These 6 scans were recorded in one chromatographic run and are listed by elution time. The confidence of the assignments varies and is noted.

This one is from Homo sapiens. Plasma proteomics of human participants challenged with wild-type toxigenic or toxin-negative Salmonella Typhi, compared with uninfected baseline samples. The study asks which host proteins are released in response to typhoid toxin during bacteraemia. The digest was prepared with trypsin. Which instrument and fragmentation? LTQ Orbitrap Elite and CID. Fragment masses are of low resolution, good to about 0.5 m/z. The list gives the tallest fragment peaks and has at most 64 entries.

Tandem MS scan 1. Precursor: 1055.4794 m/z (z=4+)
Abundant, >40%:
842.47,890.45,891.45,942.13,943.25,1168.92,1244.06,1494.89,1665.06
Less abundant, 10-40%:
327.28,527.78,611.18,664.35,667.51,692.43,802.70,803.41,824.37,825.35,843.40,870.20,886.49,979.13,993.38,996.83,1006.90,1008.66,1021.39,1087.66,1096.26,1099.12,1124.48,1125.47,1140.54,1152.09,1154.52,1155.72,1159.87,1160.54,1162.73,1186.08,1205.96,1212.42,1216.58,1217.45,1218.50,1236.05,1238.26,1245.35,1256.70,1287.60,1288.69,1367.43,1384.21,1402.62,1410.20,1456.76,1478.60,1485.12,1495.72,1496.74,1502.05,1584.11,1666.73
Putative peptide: no peptide assigned
Neutral mass: 4217.888 Da

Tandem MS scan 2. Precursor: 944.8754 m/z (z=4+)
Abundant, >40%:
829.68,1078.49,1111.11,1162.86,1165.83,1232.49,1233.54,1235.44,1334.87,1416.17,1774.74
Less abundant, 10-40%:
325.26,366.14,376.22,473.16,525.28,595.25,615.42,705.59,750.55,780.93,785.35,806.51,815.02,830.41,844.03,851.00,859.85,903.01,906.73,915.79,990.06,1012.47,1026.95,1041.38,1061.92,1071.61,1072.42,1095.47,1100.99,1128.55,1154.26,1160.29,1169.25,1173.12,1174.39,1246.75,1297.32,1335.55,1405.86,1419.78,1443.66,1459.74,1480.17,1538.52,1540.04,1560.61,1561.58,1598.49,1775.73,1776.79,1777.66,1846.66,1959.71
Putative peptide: QC(+57.02)PNDC(+57.02)SQHGVC(+57.02)QDGVC(+57.02)IC(+57.02)WEGYVSEDC(+57.02)SIR isolated at M+1 (45%) or other (55%)
Neutral mass: 3775.472 Da (M+1 peak)
Peak labels: b5 (615.42); b14++ (844.03); y9 (1128.55); y20++ (1246.75); b23++ (1405.86); b12 (1443.66)

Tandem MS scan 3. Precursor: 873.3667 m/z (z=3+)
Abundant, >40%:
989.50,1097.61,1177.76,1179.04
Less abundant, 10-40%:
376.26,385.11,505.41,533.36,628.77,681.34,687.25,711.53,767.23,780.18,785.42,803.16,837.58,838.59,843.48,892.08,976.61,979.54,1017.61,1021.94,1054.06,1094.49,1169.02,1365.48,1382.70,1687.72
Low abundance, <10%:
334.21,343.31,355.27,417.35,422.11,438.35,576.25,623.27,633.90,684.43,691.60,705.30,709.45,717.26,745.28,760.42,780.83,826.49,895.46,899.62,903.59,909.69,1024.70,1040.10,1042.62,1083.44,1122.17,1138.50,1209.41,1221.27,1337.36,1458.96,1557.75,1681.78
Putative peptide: TYC(+57.02)SEPEKVDK(+27.99)DNEDFQESNR (85%) or other (15%)
Theoretical neutral mass: 2617.0875 Da
Organism: Homo sapiens
Neutral mass: 2617.078 Da
Peak labels: y3 (376.26); y4 (505.41); b5-H2O (623.27); y11++ or b17+++ (705.30); y6 (780.18); y19+++ (785.42); y7 (895.46); y16++ (989.50); y17++ (1054.06); b9 (1094.49); y18++ (1097.61); b18++ (1122.17); y9 (1138.50); y19++ (1177.76); b10 (1209.41); b11 (1365.48)

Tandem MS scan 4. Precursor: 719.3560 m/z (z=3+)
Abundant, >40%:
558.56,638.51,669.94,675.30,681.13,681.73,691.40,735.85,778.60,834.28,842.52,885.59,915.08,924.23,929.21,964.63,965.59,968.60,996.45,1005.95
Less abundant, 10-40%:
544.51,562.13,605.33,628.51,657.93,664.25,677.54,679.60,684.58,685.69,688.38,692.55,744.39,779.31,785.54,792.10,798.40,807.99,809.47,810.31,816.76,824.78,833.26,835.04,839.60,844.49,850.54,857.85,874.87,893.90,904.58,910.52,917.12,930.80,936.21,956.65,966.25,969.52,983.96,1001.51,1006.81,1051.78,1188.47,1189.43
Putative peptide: N(+0.98)LASRPYTFHSHGITYYK (85%) or other (15%)
Theoretical neutral mass: 2155.0487 Da
Organism: Homo sapiens
Neutral mass: 2155.046 Da
Peak labels: b15+++ (562.13); b11++ (638.51); y11++ (677.54); y17+++ (681.13); b13++ (735.85); y6 (744.39); b14++ (792.10); b15++ (842.52); y14++ (885.59); b8 (904.58); b16++ (924.23); y15++ (929.21); y16++ (964.63); y8 (968.60); y8 isotope (969.52); b17++ (1005.95); b10 (1188.47)

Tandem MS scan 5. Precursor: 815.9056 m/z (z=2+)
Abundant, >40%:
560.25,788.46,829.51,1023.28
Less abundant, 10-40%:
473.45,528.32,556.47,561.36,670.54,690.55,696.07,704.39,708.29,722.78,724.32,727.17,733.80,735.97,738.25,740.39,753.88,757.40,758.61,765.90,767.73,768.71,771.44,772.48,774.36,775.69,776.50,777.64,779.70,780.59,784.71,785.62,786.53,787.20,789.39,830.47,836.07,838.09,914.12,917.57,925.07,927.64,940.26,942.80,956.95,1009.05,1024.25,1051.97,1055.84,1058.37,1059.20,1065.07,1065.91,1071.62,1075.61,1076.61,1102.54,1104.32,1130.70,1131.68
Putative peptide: no reliable match
Neutral mass: 1629.797 Da

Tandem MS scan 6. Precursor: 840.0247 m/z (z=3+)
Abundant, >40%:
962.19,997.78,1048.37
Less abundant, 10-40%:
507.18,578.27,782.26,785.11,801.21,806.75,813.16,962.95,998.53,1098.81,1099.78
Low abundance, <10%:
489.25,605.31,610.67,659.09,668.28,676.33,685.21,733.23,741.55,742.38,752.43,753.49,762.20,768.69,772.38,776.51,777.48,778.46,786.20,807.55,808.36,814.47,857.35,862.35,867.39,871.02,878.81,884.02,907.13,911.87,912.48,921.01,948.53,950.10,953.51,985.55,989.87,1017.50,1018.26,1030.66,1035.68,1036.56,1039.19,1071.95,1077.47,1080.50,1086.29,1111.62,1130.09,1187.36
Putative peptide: (+27.99)-M(+15.99)FTTAPDQVDKEDEDFQESNK (90%)
Theoretical neutral mass: 2517.0489 Da
Organism: Homo sapiens
Neutral mass: 2517.052 Da
Peak labels: b4-H2O (507.18); b5-H2O (578.27); y5 (605.31); y6 (752.43); y7 (867.39); b15++ (884.02); b16-H2O++ (948.53); y16++ (962.19); y17++ (997.78); b9-H2O (1017.50); y18++ (1048.37); b18++ (1086.29); y19++ (1098.81)